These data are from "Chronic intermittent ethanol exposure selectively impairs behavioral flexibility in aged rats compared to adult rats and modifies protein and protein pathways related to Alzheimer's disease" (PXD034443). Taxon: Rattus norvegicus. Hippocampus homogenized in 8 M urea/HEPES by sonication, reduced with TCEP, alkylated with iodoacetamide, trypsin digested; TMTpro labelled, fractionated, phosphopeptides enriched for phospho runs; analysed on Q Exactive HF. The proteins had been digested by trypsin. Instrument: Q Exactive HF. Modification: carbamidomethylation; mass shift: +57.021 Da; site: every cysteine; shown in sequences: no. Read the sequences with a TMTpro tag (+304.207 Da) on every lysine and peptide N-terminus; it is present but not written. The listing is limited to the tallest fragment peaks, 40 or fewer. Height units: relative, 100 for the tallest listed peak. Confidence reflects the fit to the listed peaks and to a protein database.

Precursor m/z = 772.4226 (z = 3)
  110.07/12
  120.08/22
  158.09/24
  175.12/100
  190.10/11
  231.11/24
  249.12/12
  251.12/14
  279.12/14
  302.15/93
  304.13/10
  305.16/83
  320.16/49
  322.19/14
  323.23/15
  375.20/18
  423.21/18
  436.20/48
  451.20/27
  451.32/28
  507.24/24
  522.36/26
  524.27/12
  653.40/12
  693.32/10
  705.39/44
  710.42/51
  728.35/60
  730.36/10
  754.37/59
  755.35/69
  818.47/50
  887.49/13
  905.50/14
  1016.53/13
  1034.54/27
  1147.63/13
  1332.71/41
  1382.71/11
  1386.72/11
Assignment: TNQGISELNASSVGMAK
Confidence: 99%
Mods: only the fixed ones
Theoretical neutral mass: 2314.2448 Da
Error: +0.5 ppm
Matched intensity: 27%
Bonds covered: 10 of 16
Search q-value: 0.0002
Protein's organism: Rattus norvegicus
Order not fixed by the main ion series: T1-G4, N9-A10, S11-V13
Peak labels:
ion	m/z
y1	451.32
y2	522.36
y3	653.40
b4	705.39
y4	710.42
b5	818.47
b6-H2O	887.49
b6	905.50
b7-H2O	1016.53
b7	1034.54
b8	1147.63
b10	1332.71